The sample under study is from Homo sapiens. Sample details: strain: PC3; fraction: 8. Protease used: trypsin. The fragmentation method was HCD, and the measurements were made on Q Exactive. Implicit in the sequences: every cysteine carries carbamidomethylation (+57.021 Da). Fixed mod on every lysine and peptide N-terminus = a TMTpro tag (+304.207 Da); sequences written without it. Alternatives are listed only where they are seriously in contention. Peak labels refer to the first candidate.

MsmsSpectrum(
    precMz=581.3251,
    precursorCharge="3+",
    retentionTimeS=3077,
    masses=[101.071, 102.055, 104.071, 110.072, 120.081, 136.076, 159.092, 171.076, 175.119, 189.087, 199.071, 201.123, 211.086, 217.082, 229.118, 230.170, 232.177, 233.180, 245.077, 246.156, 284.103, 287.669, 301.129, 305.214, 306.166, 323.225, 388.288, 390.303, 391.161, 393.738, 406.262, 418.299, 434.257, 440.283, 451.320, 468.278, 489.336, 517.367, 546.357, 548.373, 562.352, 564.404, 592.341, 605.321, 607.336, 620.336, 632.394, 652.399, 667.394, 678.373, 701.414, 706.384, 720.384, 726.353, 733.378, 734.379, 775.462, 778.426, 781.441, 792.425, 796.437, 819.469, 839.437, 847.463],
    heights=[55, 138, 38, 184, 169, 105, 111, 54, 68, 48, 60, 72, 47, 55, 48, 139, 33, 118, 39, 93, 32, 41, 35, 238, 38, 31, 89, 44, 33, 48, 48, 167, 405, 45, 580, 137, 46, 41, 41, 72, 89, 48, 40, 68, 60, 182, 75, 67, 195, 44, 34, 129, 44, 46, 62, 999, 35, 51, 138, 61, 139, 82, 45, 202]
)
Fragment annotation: 451.320 is y1, 667.394 is y3, 796.437 is y4, 434.257 is b1, 620.336 is b2, 734.379 is b3, 847.463 is b4, 562.352 is y2-H2O, 778.426 is y4-H2O, 406.262 is a1, 592.341 is a2, 706.384 is a3, 819.469 is a4, 189.087 is int(ES-CO), 199.071 is int(ES-H2O), 201.123 is int(VE-CO), 217.082 is int(ES), 229.118 is int(VE), 301.129 is int(WN), 102.055 is Imm-E, 159.092 is Imm-W, 305.214 is tag ion
What it could be:
#1 EWNIVESEK - 99%
Modifications: only the fixed ones
Molecular formula: C66[13C]14H126N14[15N]4O24
Explained intensity: 58%
Bonds covered: 7 of 8
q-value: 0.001
Taxon: Homo sapiens
Observed mass: 1740.953 Da